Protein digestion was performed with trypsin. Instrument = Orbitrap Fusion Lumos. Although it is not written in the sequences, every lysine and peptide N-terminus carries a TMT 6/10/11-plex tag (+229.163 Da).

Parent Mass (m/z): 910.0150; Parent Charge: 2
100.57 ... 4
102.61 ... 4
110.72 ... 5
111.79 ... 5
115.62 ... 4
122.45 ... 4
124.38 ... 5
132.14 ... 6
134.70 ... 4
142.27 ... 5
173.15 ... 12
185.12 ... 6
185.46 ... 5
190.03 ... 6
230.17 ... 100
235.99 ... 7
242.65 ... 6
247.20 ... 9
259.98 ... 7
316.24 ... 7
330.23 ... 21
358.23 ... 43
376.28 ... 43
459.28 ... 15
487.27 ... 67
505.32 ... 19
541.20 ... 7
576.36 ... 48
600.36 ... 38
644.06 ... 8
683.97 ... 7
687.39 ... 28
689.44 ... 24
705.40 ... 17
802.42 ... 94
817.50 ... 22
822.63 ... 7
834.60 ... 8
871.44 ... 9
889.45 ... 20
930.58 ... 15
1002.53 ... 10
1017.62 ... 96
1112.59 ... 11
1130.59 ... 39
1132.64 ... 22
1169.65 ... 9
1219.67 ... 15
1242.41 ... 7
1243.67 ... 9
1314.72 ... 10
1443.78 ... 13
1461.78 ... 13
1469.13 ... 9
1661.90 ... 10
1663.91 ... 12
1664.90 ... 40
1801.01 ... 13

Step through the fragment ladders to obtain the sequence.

With m/z 910.0150 and charge 2+, the precursor has a neutral mass of 1818.015 Da.

y series (read from the C-terminus; start 19.018, water plus a proton):
y1 376.28: +357.26 = K(+229.16)
y2 505.32: +129.04 = E
y3 576.36: +71.04 = A
y4 689.44: +113.08 = L/I
y5 817.50: +128.06 = Q
y6 930.58: +113.08 = L/I
y7 1017.62: +87.04 = S
y8 1132.64: +115.02 = a gap consistent with D
y9 1219.67: +87.03 = S
Mass difference, last y ion to MH+: 599.35 = a gap of unknown composition

b ladder (N-terminus first), start = proton (1.007):
b1 358.23: +357.22 = Q with the terminal +229.16
b2 487.27: +129.04 = E
b3 600.36: +113.09 = L/I
b4 687.39: +87.03 = S
b5 802.42: +115.03 = a gap consistent with D
b6 889.45: +87.03 = S
b7 1002.53: +113.08 = L/I
b8 1130.59: +128.06 = Q
b9 1243.67: +113.08 = L/I
b10 1314.72: +71.05 = A
What remains between the final b ion and the whole peptide (MH+, less water)? 486.29 = possibly E + K(+229.16)

So far the sequence reads QELS[gap 115.03]SLQLAEK, with masses in place of the unread parts. Any L could be I.

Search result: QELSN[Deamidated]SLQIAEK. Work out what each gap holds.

- N[Deamidated]: calculated 115.027, observed 115.03
Peptide mass: 1818.014 Da (calculated).

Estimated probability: 0.99
Identified fragments:
230.17 cleaved tag
330.23 a1
358.23 b1
376.28 y1
459.28 a2
487.27 b2
505.32 y2
576.36 y3
600.36 b3
687.39 b4
689.44 y4
802.42 b5
817.50 y5
871.44 b6-18
889.45 b6
930.58 y6
1002.53 b7
1017.62 y7
1130.59 b8
1132.64 y8
1219.67 y9
1243.67 b9
1314.72 b10
1443.78 y11-18